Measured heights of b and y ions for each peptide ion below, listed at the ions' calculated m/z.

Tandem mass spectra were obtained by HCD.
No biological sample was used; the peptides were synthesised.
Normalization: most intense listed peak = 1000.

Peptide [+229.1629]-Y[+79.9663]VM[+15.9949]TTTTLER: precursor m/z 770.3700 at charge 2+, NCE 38
m/z = 175.119, abundance = 1000, ann = y1+
m/z = 304.162, abundance = 120, ann = y2+
m/z = 417.246, abundance = 140, ann = y3+
m/z = 473.200, abundance = 480, ann = b1+
m/z = 518.293, abundance = 130, ann = y4+
m/z = 572.268, abundance = 180, ann = b2+
m/z = 619.341, abundance = 170, ann = y5+
m/z = 719.304, abundance = 40, ann = b3+
m/z = 720.389, abundance = 380, ann = y6+
m/z = 820.351, abundance = 30, ann = b4+
m/z = 821.436, abundance = 110, ann = y7+
m/z = 921.399, abundance = 20, ann = b5+
m/z = 1365.621, abundance = 30, ann = b9+

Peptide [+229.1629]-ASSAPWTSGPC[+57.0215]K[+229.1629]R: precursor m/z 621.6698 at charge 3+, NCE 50
m/z = 175.119, abundance = 380, ann = y1+
m/z = 266.692, abundance = 10, ann = y2++
m/z = 301.207, abundance = 330, ann = b1+
m/z = 388.239, abundance = 410, ann = b2+
m/z = 475.271, abundance = 1000, ann = b3+
m/z = 517.784, abundance = 10, ann = y7++
m/z = 532.377, abundance = 30, ann = y2+
m/z = 546.308, abundance = 930, ann = b4+
m/z = 610.824, abundance = 10, ann = y8++
m/z = 643.361, abundance = 40, ann = b5+
m/z = 659.350, abundance = 20, ann = y9++
m/z = 789.460, abundance = 30, ann = y4+
m/z = 829.441, abundance = 90, ann = b6+
m/z = 846.482, abundance = 40, ann = y5+
m/z = 933.514, abundance = 60, ann = y6+
m/z = 1017.520, abundance = 50, ann = b8+
m/z = 1034.561, abundance = 50, ann = y7+
m/z = 1220.641, abundance = 30, ann = y8+
m/z = 1317.693, abundance = 30, ann = y9+

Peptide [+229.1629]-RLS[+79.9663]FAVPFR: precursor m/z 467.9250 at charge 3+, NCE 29
m/z = 175.119, abundance = 450, ann = y1+
m/z = 193.639, abundance = 170, ann = b1++
m/z = 210.124, abundance = 140, ann = y3++
m/z = 250.181, abundance = 80, ann = b2++
m/z = 259.658, abundance = 40, ann = y4++
m/z = 322.187, abundance = 30, ann = y2+
m/z = 333.681, abundance = 280, ann = b3++
m/z = 386.271, abundance = 10, ann = b1+
m/z = 407.215, abundance = 20, ann = b4++
m/z = 419.240, abundance = 1000, ann = y3+
m/z = 442.733, abundance = 500, ann = b5++
m/z = 492.267, abundance = 570, ann = b6++
m/z = 499.355, abundance = 20, ann = b2+
m/z = 518.309, abundance = 430, ann = y4+
m/z = 589.346, abundance = 280, ann = y5+
m/z = 614.328, abundance = 30, ann = b8++
m/z = 736.414, abundance = 340, ann = y6+
m/z = 983.528, abundance = 20, ann = b6+

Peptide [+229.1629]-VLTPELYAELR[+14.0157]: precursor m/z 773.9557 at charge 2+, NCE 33
m/z = 189.135, abundance = 510, ann = y1+
m/z = 302.219, abundance = 340, ann = y2+
m/z = 329.239, abundance = 1000, ann = b1+
m/z = 431.261, abundance = 20, ann = y3+
m/z = 442.323, abundance = 620, ann = b2+
m/z = 502.298, abundance = 40, ann = y4+
m/z = 502.774, abundance = 30, ann = y8++
m/z = 543.370, abundance = 760, ann = b3+
m/z = 553.298, abundance = 10, ann = y9++
m/z = 665.362, abundance = 40, ann = y5+
m/z = 769.466, abundance = 210, ann = b5+
m/z = 778.446, abundance = 130, ann = y6+
m/z = 882.550, abundance = 210, ann = b6+
m/z = 907.488, abundance = 30, ann = y7+
m/z = 1004.541, abundance = 610, ann = y8+
m/z = 1045.613, abundance = 90, ann = b7+
m/z = 1105.589, abundance = 280, ann = y9+
m/z = 1116.650, abundance = 80, ann = b8+
m/z = 1218.673, abundance = 490, ann = y10+
m/z = 1245.693, abundance = 190, ann = b9+
m/z = 1358.777, abundance = 90, ann = b10+

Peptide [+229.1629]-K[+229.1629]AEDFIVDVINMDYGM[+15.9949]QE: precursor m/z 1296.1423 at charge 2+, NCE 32
m/z = 276.119, abundance = 396, ann = y2+
m/z = 423.154, abundance = 310, ann = y3+
m/z = 480.176, abundance = 172, ann = y4+
m/z = 587.428, abundance = 276, ann = b1+
m/z = 643.239, abundance = 224, ann = y5+
m/z = 658.465, abundance = 121, ann = b2+
m/z = 738.429, abundance = 1000, ann = b9++
m/z = 758.266, abundance = 86, ann = y6+
m/z = 787.508, abundance = 172, ann = b3+
m/z = 794.971, abundance = 396, ann = b10++
m/z = 851.993, abundance = 483, ann = b11++
m/z = 889.307, abundance = 69, ann = y7+
m/z = 902.535, abundance = 793, ann = b4+
m/z = 917.513, abundance = 155, ann = b12++
m/z = 975.026, abundance = 517, ann = b13++
m/z = 1003.350, abundance = 69, ann = y8+
m/z = 1049.603, abundance = 310, ann = b5+
m/z = 1056.558, abundance = 69, ann = b14++
m/z = 1085.069, abundance = 103, ann = b15++
m/z = 1158.586, abundance = 17, ann = b16++
m/z = 1162.687, abundance = 379, ann = b6+
m/z = 1222.616, abundance = 34, ann = b17++
m/z = 1261.756, abundance = 276, ann = b7+
m/z = 1376.783, abundance = 655, ann = b8+
m/z = 1475.851, abundance = 293, ann = b9+
m/z = 1588.935, abundance = 138, ann = b10+
m/z = 1702.978, abundance = 69, ann = b11+
m/z = 1949.045, abundance = 17, ann = b13+

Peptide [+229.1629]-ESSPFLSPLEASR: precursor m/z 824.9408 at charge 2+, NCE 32
m/z = 175.119, abundance = 430, ann = y1+
m/z = 262.151, abundance = 80, ann = y2+
m/z = 333.188, abundance = 610, ann = y3+
m/z = 359.213, abundance = 870, ann = b1+
m/z = 446.245, abundance = 590, ann = b2+
m/z = 462.231, abundance = 80, ann = y4+
m/z = 533.277, abundance = 1000, ann = b3+
m/z = 558.806, abundance = 20, ann = y10++
m/z = 575.315, abundance = 30, ann = y5+
m/z = 602.322, abundance = 20, ann = y11++
m/z = 630.330, abundance = 40, ann = b4+
m/z = 672.367, abundance = 390, ann = y6+
m/z = 759.400, abundance = 450, ann = y7+
m/z = 777.398, abundance = 510, ann = b5+
m/z = 872.484, abundance = 200, ann = y8+
m/z = 890.482, abundance = 630, ann = b6+
m/z = 977.514, abundance = 770, ann = b7+
m/z = 1019.552, abundance = 100, ann = y9+
m/z = 1074.567, abundance = 10, ann = b8+
m/z = 1116.605, abundance = 910, ann = y10+
m/z = 1187.651, abundance = 110, ann = b9+
m/z = 1203.637, abundance = 300, ann = y11+
m/z = 1290.669, abundance = 600, ann = y12+
m/z = 1316.694, abundance = 180, ann = b10+
m/z = 1387.731, abundance = 50, ann = b11+
m/z = 1474.763, abundance = 130, ann = b12+

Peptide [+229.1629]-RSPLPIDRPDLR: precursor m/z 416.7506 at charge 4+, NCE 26
m/z = 175.119, abundance = 40, ann = y1+
m/z = 193.639, abundance = 60, ann = b1++
m/z = 237.155, abundance = 110, ann = b2++
m/z = 250.645, abundance = 30, ann = y4++
m/z = 288.203, abundance = 560, ann = y2+
m/z = 327.854, abundance = 40, ann = y8+++
m/z = 328.696, abundance = 110, ann = y5++
m/z = 342.224, abundance = 110, ann = b4++
m/z = 386.209, abundance = 20, ann = y6++
m/z = 388.907, abundance = 150, ann = b8+++
m/z = 390.750, abundance = 20, ann = b5++
m/z = 403.230, abundance = 20, ann = y3+
m/z = 442.751, abundance = 20, ann = y7++
m/z = 447.292, abundance = 40, ann = b6++
m/z = 459.600, abundance = 1000, ann = b10+++
m/z = 491.277, abundance = 240, ann = y8++
m/z = 497.294, abundance = 30, ann = b11+++
m/z = 500.283, abundance = 90, ann = y4+
m/z = 504.806, abundance = 180, ann = b7++
m/z = 596.346, abundance = 120, ann = y10++
m/z = 639.862, abundance = 20, ann = y11++

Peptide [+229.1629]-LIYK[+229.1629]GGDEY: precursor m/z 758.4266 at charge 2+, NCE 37
m/z = 182.081, abundance = 30, ann = y1+
m/z = 343.254, abundance = 950, ann = b1+
m/z = 456.338, abundance = 640, ann = b2+
m/z = 488.833, abundance = 130, ann = b4++
m/z = 517.344, abundance = 70, ann = b5++
m/z = 545.855, abundance = 70, ann = b6++
m/z = 603.368, abundance = 1000, ann = b7++
m/z = 619.402, abundance = 320, ann = b3+
m/z = 667.890, abundance = 180, ann = b8++
m/z = 897.452, abundance = 360, ann = y6+
m/z = 1060.515, abundance = 380, ann = y7+
m/z = 1173.599, abundance = 290, ann = y8+

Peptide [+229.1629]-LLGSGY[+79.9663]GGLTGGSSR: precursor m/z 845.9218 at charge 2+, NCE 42
m/z = 175.119, abundance = 320, ann = y1+
m/z = 262.151, abundance = 110, ann = y2+
m/z = 343.254, abundance = 1000, ann = b1+
m/z = 349.183, abundance = 70, ann = y3+
m/z = 406.204, abundance = 110, ann = y4+
m/z = 456.338, abundance = 320, ann = b2+
m/z = 463.226, abundance = 200, ann = y5+
m/z = 513.360, abundance = 160, ann = b3+
m/z = 564.274, abundance = 130, ann = y6+
m/z = 600.392, abundance = 90, ann = b4+
m/z = 657.413, abundance = 110, ann = b5+
m/z = 677.358, abundance = 50, ann = y7+
m/z = 734.379, abundance = 50, ann = y8+
m/z = 791.401, abundance = 70, ann = y9+
m/z = 900.443, abundance = 30, ann = b6+
m/z = 957.464, abundance = 30, ann = b7+
m/z = 1014.486, abundance = 100, ann = b8+
m/z = 1034.430, abundance = 10, ann = y10+
m/z = 1091.452, abundance = 30, ann = y11+
m/z = 1127.570, abundance = 20, ann = b9+
m/z = 1178.484, abundance = 20, ann = y12+
m/z = 1235.505, abundance = 60, ann = y13+
m/z = 1348.589, abundance = 50, ann = y14+
m/z = 1516.725, abundance = 20, ann = b14+

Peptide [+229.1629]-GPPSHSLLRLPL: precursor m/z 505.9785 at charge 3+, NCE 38
m/z = 229.155, abundance = 260, ann = y2+
m/z = 287.192, abundance = 610, ann = b1+
m/z = 342.239, abundance = 30, ann = y3+
m/z = 353.198, abundance = 160, ann = b5++
m/z = 384.244, abundance = 230, ann = b2+
m/z = 396.714, abundance = 230, ann = b6++
m/z = 474.803, abundance = 60, ann = y8++
m/z = 481.297, abundance = 30, ann = b3+
m/z = 498.340, abundance = 110, ann = y4+
m/z = 509.798, abundance = 30, ann = b8++
m/z = 566.846, abundance = 10, ann = y10++
m/z = 568.329, abundance = 1000, ann = b4+
m/z = 587.848, abundance = 130, ann = b9++
m/z = 611.424, abundance = 270, ann = y5+
m/z = 615.372, abundance = 40, ann = y11++
m/z = 644.390, abundance = 20, ann = b10++
m/z = 705.388, abundance = 20, ann = b5+
m/z = 724.508, abundance = 320, ann = y6+
m/z = 811.540, abundance = 820, ann = y7+
m/z = 948.599, abundance = 70, ann = y8+
m/z = 1035.631, abundance = 60, ann = y9+
m/z = 1132.684, abundance = 20, ann = y10+

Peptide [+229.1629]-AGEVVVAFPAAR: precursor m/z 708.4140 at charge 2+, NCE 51
m/z = 175.119, abundance = 510, ann = y1+
m/z = 246.156, abundance = 50, ann = y2+
m/z = 301.207, abundance = 190, ann = b1+
m/z = 317.193, abundance = 20, ann = y3+
m/z = 358.229, abundance = 190, ann = b2+
m/z = 414.246, abundance = 170, ann = y4+
m/z = 487.271, abundance = 1000, ann = b3+
m/z = 561.314, abundance = 40, ann = y5+
m/z = 586.340, abundance = 900, ann = b4+
m/z = 632.352, abundance = 30, ann = y6+
m/z = 685.408, abundance = 630, ann = b5+
m/z = 731.420, abundance = 20, ann = y7+
m/z = 784.477, abundance = 160, ann = b6+
m/z = 830.488, abundance = 20, ann = y8+
m/z = 855.514, abundance = 50, ann = b7+
m/z = 929.557, abundance = 20, ann = y9+

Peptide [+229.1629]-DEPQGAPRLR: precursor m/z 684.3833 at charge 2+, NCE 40
m/z = 175.119, abundance = 850, ann = y1+
m/z = 288.203, abundance = 160, ann = y2+
m/z = 345.197, abundance = 1000, ann = b1+
m/z = 447.767, abundance = 250, ann = y8++
m/z = 474.240, abundance = 860, ann = b2+
m/z = 512.288, abundance = 360, ann = y9++
m/z = 540.785, abundance = 220, ann = b8++
m/z = 541.357, abundance = 110, ann = y4+
m/z = 669.415, abundance = 90, ann = y6+
m/z = 699.351, abundance = 150, ann = b4+
m/z = 756.373, abundance = 260, ann = b5+
m/z = 827.410, abundance = 470, ann = b6+
m/z = 894.527, abundance = 460, ann = y8+
m/z = 1023.569, abundance = 250, ann = y9+
m/z = 1193.648, abundance = 260, ann = b9+

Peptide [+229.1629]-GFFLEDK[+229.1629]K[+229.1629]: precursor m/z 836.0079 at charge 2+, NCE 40
m/z = 287.192, abundance = 470, ann = b1+
m/z = 376.276, abundance = 420, ann = y1+
m/z = 434.260, abundance = 570, ann = b2+
m/z = 489.305, abundance = 20, ann = y4++
m/z = 545.847, abundance = 20, ann = y5++
m/z = 581.328, abundance = 610, ann = b3+
m/z = 619.381, abundance = 60, ann = y6++
m/z = 648.374, abundance = 20, ann = b7++
m/z = 692.916, abundance = 20, ann = y7++
m/z = 694.413, abundance = 330, ann = b4+
m/z = 733.534, abundance = 1000, ann = y2+
m/z = 823.455, abundance = 300, ann = b5+
m/z = 848.561, abundance = 290, ann = y3+
m/z = 938.482, abundance = 760, ann = b6+
m/z = 977.603, abundance = 240, ann = y4+
m/z = 1090.687, abundance = 180, ann = y5+
m/z = 1237.756, abundance = 130, ann = y6+
m/z = 1295.740, abundance = 90, ann = b7+
m/z = 1384.824, abundance = 60, ann = y7+

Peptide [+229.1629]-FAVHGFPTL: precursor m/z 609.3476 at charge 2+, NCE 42
m/z = 132.102, abundance = 20, ann = y1+
m/z = 233.150, abundance = 230, ann = y2+
m/z = 330.202, abundance = 200, ann = y3+
m/z = 342.705, abundance = 580, ann = b4++
m/z = 371.216, abundance = 560, ann = b5++
m/z = 377.239, abundance = 190, ann = b1+
m/z = 444.750, abundance = 30, ann = b6++
m/z = 448.276, abundance = 640, ann = b2+
m/z = 547.344, abundance = 1000, ann = b3+
m/z = 684.403, abundance = 120, ann = b4+
m/z = 741.424, abundance = 170, ann = b5+
m/z = 888.493, abundance = 20, ann = b6+